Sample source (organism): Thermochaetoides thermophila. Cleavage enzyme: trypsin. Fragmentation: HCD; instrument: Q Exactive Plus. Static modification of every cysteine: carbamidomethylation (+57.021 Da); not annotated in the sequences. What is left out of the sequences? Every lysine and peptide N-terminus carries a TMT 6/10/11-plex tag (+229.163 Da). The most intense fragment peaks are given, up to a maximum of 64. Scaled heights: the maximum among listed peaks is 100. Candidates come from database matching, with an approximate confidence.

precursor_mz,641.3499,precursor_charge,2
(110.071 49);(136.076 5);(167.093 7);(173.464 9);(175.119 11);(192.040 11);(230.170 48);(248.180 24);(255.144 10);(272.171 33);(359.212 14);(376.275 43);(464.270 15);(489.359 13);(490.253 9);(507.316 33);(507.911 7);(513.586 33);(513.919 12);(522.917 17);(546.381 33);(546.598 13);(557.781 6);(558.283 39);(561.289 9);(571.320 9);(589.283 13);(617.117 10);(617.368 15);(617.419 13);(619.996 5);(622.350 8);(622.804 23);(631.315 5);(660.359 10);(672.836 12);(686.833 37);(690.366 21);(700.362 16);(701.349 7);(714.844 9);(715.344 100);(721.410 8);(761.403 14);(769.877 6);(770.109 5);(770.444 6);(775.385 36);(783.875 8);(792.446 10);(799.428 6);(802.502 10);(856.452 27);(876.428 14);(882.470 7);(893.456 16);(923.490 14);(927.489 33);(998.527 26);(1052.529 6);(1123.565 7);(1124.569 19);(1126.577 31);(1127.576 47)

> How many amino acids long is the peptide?
Number of residues: 7.

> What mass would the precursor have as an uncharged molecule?
Subtract 1.00728 from the m/z and multiply the result by 2: 1280.685 Da.

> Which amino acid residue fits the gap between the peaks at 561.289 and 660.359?
The match is valine (V): gap 99.070, residue mass 99.068.

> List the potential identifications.
1. EMAVDMK - 0.99

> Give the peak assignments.
| m/z | ion |
|---|---|
| 376.275 | y1 +K |
| 507.316 | y2 +M |
| 721.410 | y4 +VD |
| 792.446 | y5 +A |
| 923.490 | y6 +M |
| 359.212 | b1 +E |
| 490.253 | b2 +M |
| 561.289 | b3 +A |
| 660.359 | b4 +V |
| 775.385 | b5 +D |
| 230.170 | tag ion |

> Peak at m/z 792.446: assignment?
m/z 792.446 = y5; the last 5 residues (AVDMK), charge 1+.

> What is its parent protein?
Putative woronin body protein (CTHT_0014000, G0S1L2, Chaetomium thermophilum), residues 514 to 520.

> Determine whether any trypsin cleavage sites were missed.
The peptide contains none.